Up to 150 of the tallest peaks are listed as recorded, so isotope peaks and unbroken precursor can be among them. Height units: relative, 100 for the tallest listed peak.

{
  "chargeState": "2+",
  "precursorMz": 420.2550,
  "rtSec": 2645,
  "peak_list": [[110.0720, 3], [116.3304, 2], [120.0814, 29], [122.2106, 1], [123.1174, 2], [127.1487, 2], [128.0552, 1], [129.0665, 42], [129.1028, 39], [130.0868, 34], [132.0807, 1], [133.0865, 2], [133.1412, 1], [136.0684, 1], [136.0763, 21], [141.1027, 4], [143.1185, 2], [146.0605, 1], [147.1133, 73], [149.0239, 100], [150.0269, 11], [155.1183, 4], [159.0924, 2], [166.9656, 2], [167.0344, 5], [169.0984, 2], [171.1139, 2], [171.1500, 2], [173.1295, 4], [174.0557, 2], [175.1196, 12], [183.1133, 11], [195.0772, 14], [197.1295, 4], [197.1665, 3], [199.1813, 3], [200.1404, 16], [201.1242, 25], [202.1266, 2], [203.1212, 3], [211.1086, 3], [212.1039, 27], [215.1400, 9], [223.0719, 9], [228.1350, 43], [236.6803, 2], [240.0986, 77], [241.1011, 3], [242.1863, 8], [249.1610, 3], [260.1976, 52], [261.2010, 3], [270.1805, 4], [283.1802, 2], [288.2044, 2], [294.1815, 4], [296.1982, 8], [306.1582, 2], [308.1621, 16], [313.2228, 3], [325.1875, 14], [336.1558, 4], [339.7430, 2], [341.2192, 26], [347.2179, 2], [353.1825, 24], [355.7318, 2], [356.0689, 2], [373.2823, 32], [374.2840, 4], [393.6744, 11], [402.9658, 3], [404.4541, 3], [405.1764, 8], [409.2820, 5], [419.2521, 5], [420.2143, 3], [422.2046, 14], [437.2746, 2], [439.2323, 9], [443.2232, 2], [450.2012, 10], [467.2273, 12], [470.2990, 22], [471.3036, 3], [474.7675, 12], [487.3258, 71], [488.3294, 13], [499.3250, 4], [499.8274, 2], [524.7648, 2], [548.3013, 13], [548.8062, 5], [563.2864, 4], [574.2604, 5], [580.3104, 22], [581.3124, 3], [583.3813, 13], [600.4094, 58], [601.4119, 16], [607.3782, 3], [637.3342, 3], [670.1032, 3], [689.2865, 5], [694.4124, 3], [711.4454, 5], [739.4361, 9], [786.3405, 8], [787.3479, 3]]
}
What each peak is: 147.1133 y1 +K | 260.1976 y2 +L | 373.2823 y3 +L | 487.3258 y4 +N | 600.4094 y5 +L | 240.0986 b2 +(-17.03)-QQ | 353.1825 b3 +L | 467.2273 b4 +N | 580.3104 b5 +L | 129.1028 y1-18 | 130.0868 y1-17 | 242.1863 y2-18 | 470.2990 y4-17 | 583.3813 y5-17 | 711.4454 y6-17 | 223.0719 b2-17 | 336.1558 b3-17 | 450.2012 b4-17 | 563.2864 b5-17 | 212.1039 a2 | 325.1875 a3 | 439.2323 a4 | 200.1404 internal-LN-28 | 228.1350 internal-LN | 341.2192 internal-LNL | 241.1011 b2 iso1 | 261.2010 y2 iso1 | 374.2840 y3 iso1 | 471.3036 y4-17 iso1 | 488.3294 y4 iso1 | 581.3124 b5 iso1 | 601.4119 y5 iso1
First choice: (-17.03)-QQLNLLK (prob. 99%)
Modifications: cyclisation to pyroglutamate on the N-terminus; Theoretical neutral mass: 838.4913 Da; Error: +5.0 ppm; Intensity explained: 58%; From protein: Dual E2 ubiquitin-conjugating enzyme/E3 ubiquitin-protein ligase BIRC6 (BIRC6, Q9NR09); Position in protein: 2240-2246; Species: Homo sapiens; Precursor neutral mass: 838.495 Da

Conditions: Sample source (organism): Homo sapiens. Cleavage enzyme: trypsin. Fragmentation used: HCD.